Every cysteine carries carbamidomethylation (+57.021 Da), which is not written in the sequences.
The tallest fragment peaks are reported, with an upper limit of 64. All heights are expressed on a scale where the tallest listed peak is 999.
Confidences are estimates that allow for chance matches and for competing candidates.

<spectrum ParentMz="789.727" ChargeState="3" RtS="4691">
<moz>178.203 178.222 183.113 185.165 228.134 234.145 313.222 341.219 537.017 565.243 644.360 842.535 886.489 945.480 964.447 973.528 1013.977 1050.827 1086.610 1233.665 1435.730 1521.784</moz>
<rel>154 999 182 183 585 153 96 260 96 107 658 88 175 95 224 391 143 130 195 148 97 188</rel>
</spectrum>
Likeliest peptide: GAVLVCDMSSNFLSK[+114.0429]PVDVSK (almost certain)
Calculated mass: 2366.1610 Da; Share of listed intensity explained: 60%; Bond coverage: 10 of 20; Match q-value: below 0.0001; Protein: Phosphoserine aminotransferase (PSAT1, Q9Y617); Residues: 170-190; Stretches of unproven order: G1-V3, C6-M8, S9-N11, P16-V19, S20-K21
Interpreted peaks:
ion	m/z
y6	644.360
b3	228.134
y8	973.528
b4	341.219
y16(2+)	964.447
y9	1086.610
y13	1521.784
y7	886.489
y2	234.145
y10	1233.665
y17(2+)	1013.977
a4	313.222

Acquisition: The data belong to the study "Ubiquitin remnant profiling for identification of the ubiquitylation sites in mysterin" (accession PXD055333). The sample under study is from Homo sapiens. Experimental condition: strain: HEK293T; material: cells; genotype: mysterin RING finger mutant (H4014N) overexpression; extract: K-ε-GG ubiquitin remnant peptide enrichment. Proteolysis was carried out with trypsin. Instrument and fragmentation method: Orbitrap Fusion Lumos, HCD.